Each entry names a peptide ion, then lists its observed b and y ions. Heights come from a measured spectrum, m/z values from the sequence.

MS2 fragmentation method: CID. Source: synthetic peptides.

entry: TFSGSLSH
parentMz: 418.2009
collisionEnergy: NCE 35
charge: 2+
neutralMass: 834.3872
ions:
  - {mz: 156.077, intensity: 30, ion: "y(1)"}
  - {mz: 222.116, intensity: 60, ion: "y(4) 2+"}
  - {mz: 249.123, intensity: 410, ion: "b(2)"}
  - {mz: 336.155, intensity: 40, ion: "b(3)"}
  - {mz: 367.677, intensity: 20, ion: "y(7) 2+"}
  - {mz: 443.225, intensity: 10, ion: "y(4)"}
  - {mz: 500.246, intensity: 80, ion: "y(5)"}
  - {mz: 587.278, intensity: 999, ion: "y(6)"}

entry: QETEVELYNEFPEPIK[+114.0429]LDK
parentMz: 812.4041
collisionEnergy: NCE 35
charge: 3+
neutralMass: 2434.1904
ions:
  - {mz: 258.108, intensity: 10, ion: "b(2)"}
  - {mz: 262.140, intensity: 20, ion: "y(2)"}
  - {mz: 375.224, intensity: 50, ion: "y(3)"}
  - {mz: 414.253, intensity: 90, ion: "y(6) 2+"}
  - {mz: 488.199, intensity: 20, ion: "b(4)"}
  - {mz: 527.301, intensity: 649, ion: "y(8) 2+"}
  - {mz: 587.267, intensity: 20, ion: "b(5)"}
  - {mz: 600.835, intensity: 250, ion: "y(9) 2+"}
  - {mz: 617.362, intensity: 80, ion: "y(4)"}
  - {mz: 665.356, intensity: 20, ion: "y(10) 2+"}
  - {mz: 716.310, intensity: 40, ion: "b(6)"}
  - {mz: 722.378, intensity: 220, ion: "y(11) 2+"}
  - {mz: 730.446, intensity: 40, ion: "y(5)"}
  - {mz: 803.909, intensity: 110, ion: "y(12) 2+"}
  - {mz: 827.499, intensity: 250, ion: "y(6)"}
  - {mz: 829.394, intensity: 60, ion: "b(7)"}
  - {mz: 860.451, intensity: 370, ion: "y(13) 2+"}
  - {mz: 924.973, intensity: 440, ion: "y(14) 2+"}
  - {mz: 956.541, intensity: 80, ion: "y(7)"}
  - {mz: 974.507, intensity: 400, ion: "y(15) 2+"}
  - {mz: 992.457, intensity: 40, ion: "b(8)"}
  - {mz: 1030.994, intensity: 20, ion: "b(16) 2+"}
  - {mz: 1039.028, intensity: 50, ion: "y(16) 2+"}
  - {mz: 1053.594, intensity: 999, ion: "y(8)"}
  - {mz: 1089.552, intensity: 300, ion: "y(17) 2+"}
  - {mz: 1106.500, intensity: 20, ion: "b(9)"}
  - {mz: 1145.050, intensity: 10, ion: "b(18) 2+"}
  - {mz: 1154.073, intensity: 10, ion: "y(18) 2+"}
  - {mz: 1200.662, intensity: 140, ion: "y(9)"}
  - {mz: 1235.543, intensity: 70, ion: "b(10)"}
  - {mz: 1329.705, intensity: 30, ion: "y(10)"}
  - {mz: 1382.611, intensity: 30, ion: "b(11)"}
  - {mz: 1443.748, intensity: 20, ion: "y(11)"}

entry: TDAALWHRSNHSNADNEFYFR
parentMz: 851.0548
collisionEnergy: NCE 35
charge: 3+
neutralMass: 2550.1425
ions:
  - {mz: 288.119, intensity: 68, ion: "b(3)"}
  - {mz: 322.187, intensity: 11, ion: "y(2)"}
  - {mz: 359.156, intensity: 68, ion: "b(4)"}
  - {mz: 472.240, intensity: 79, ion: "b(5)"}
  - {mz: 476.243, intensity: 11, ion: "b(8) 2+"}
  - {mz: 485.251, intensity: 45, ion: "y(3)"}
  - {mz: 495.719, intensity: 11, ion: "y(7) 2+"}
  - {mz: 576.781, intensity: 34, ion: "b(10) 2+"}
  - {mz: 631.775, intensity: 136, ion: "y(10) 2+"}
  - {mz: 632.319, intensity: 204, ion: "y(4)"}
  - {mz: 645.310, intensity: 204, ion: "b(11) 2+"}
  - {mz: 658.320, intensity: 79, ion: "b(6)"}
  - {mz: 688.826, intensity: 148, ion: "b(12) 2+"}
  - {mz: 700.305, intensity: 136, ion: "y(11) 2+"}
  - {mz: 745.848, intensity: 114, ion: "b(13) 2+"}
  - {mz: 757.326, intensity: 68, ion: "y(12) 2+"}
  - {mz: 761.362, intensity: 68, ion: "y(5)"}
  - {mz: 781.366, intensity: 148, ion: "b(14) 2+"}
  - {mz: 795.378, intensity: 114, ion: "b(7)"}
  - {mz: 800.842, intensity: 102, ion: "y(13) 2+"}
  - {mz: 875.405, intensity: 465, ion: "y(6)"}
  - {mz: 878.893, intensity: 318, ion: "y(14) 2+"}
  - {mz: 895.901, intensity: 23, ion: "b(16) 2+"}
  - {mz: 947.422, intensity: 840, ion: "y(15) 2+"}
  - {mz: 951.480, intensity: 114, ion: "b(8)"}
  - {mz: 960.423, intensity: 125, ion: "b(17) 2+"}
  - {mz: 990.432, intensity: 170, ion: "y(7)"}
  - {mz: 1033.957, intensity: 91, ion: "b(18) 2+"}
  - {mz: 1038.512, intensity: 34, ion: "b(9)"}
  - {mz: 1040.462, intensity: 999, ion: "y(16) 2+"}
  - {mz: 1061.469, intensity: 148, ion: "y(8)"}
  - {mz: 1097.004, intensity: 352, ion: "y(17) 2+"}
  - {mz: 1115.489, intensity: 79, ion: "b(19) 2+"}
  - {mz: 1132.523, intensity: 148, ion: "y(18) 2+"}
  - {mz: 1152.554, intensity: 102, ion: "b(10)"}
  - {mz: 1168.041, intensity: 102, ion: "y(19) 2+"}
  - {mz: 1175.512, intensity: 261, ion: "y(9)"}
  - {mz: 1189.023, intensity: 34, ion: "b(20) 2+"}
  - {mz: 1262.544, intensity: 250, ion: "y(10)"}
  - {mz: 1289.613, intensity: 11, ion: "b(11)"}
  - {mz: 1399.603, intensity: 23, ion: "y(11)"}

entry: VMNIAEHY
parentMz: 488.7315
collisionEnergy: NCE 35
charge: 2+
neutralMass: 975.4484
ions:
  - {mz: 182.081, intensity: 140, ion: "y(1)"}
  - {mz: 231.116, intensity: 120, ion: "b(2)"}
  - {mz: 319.140, intensity: 20, ion: "y(2)"}
  - {mz: 345.159, intensity: 80, ion: "b(3)"}
  - {mz: 398.195, intensity: 90, ion: "b(7) 2+"}
  - {mz: 439.197, intensity: 999, ion: "y(7) 2+"}
  - {mz: 448.183, intensity: 60, ion: "y(3)"}
  - {mz: 458.243, intensity: 170, ion: "b(4)"}
  - {mz: 519.220, intensity: 250, ion: "y(4)"}
  - {mz: 529.280, intensity: 30, ion: "b(5)"}
  - {mz: 632.304, intensity: 60, ion: "y(5)"}
  - {mz: 658.323, intensity: 10, ion: "b(6)"}
  - {mz: 746.347, intensity: 509, ion: "y(6)"}
  - {mz: 795.382, intensity: 30, ion: "b(7)"}
  - {mz: 877.387, intensity: 30, ion: "y(7)"}